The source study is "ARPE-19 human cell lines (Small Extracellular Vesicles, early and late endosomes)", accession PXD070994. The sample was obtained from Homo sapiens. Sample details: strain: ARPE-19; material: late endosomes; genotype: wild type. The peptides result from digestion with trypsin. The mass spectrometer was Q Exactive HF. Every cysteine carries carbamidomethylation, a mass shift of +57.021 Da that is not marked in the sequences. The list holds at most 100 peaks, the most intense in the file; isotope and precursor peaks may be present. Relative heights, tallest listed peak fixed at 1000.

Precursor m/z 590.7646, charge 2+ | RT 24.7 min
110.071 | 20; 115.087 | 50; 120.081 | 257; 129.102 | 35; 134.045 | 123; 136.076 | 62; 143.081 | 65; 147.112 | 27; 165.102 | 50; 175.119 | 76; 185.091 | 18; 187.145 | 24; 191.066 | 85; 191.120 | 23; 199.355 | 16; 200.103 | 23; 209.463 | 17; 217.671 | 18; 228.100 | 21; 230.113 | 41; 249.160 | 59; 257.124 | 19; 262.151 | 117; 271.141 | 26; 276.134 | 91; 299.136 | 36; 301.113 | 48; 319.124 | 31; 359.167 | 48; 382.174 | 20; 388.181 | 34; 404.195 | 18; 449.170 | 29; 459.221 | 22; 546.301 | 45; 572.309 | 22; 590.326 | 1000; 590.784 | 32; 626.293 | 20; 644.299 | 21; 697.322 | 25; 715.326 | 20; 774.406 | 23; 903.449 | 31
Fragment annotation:
120.081	immonium F
134.045	y1
276.134	int FQ
191.066	y2
143.081	b2
115.087	a2
301.113	y3-H2O
230.113	b3
299.136	b4-H2O
388.181	b5
319.124	y3
449.170	y4-NH3
271.141	int AAQ
697.322	b9-H2O
200.103	int AQ
459.221	b6
644.299	b8
626.293	b8-H2O
257.124	int AQG
404.195	int QGAF
Hits: {"AASSAAQGAFQGN(deam)": "very strong, 98%"}
Elemental formula: C48H73N15O20 | Theoretical neutral mass: 1179.5156 Da | Share of listed intensity explained: 37% | Bonds covered: 8 of 12 | Organism: Homo sapiens | Observed mass: 1179.515 Da | Stretches of unproven order: S4-A5, Q7-G8, A9-F10